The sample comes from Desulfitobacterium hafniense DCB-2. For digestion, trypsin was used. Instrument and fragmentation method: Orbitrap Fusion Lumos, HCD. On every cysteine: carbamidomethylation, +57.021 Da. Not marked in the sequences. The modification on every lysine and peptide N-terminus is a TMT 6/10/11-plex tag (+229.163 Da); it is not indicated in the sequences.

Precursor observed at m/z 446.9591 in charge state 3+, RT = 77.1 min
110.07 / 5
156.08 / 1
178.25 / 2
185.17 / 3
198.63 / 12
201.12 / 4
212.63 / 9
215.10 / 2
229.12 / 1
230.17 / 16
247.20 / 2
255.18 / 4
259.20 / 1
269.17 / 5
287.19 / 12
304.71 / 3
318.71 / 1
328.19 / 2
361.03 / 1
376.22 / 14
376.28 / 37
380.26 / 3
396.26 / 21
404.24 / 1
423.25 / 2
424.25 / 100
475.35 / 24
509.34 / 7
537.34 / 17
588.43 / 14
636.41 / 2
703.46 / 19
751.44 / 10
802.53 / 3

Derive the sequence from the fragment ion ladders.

The precursor at m/z 446.9591, charge 3+, has a neutral mass of 1337.855 Da.

Series: y; read from: C-terminus; start: water plus a proton (19.018):
y1 376.28: +357.26 = K(+229.16)
y2 475.35: +99.07 = V
y3 588.43: +113.08 = L/I
y4 703.46: +115.03 = D
y5 802.53: +99.07 = V
What remains between the final y ion and the whole peptide (MH+)? 536.33 = residues left unassigned

b series from the N-terminal end, starting value H+ (1.007):
b1 287.19: +286.18 = G with the terminal +229.16
b2 424.25: +137.06 = H
b3 537.34: +113.09 = L/I
b4 636.41: +99.07 = V
b5 751.44: +115.03 = D
MH+ minus water minus the last b ion: 569.41 = residues left unassigned

GHIVDLVK, calculated mass 1337.844 Da, is the peptide that was matched. The steps do not tell L from I, so the letters chosen there are not shown by the ladders.

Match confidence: 99%
Assignments:
110.07  imm. H
201.12  internal-DL-CO
212.63  b2++
215.10  internal-VD
229.12  internal-DL
230.17  tag ion
259.20  a1
269.17  b3++
287.19  b1
318.71  b4++
328.19  internal-IVD
376.22  b5++
376.28  y1
396.26  a2
424.25  b2
475.35  y2
509.34  a3
537.34  b3
588.43  y3
636.41  b4
703.46  y4
751.44  b5
802.53  y5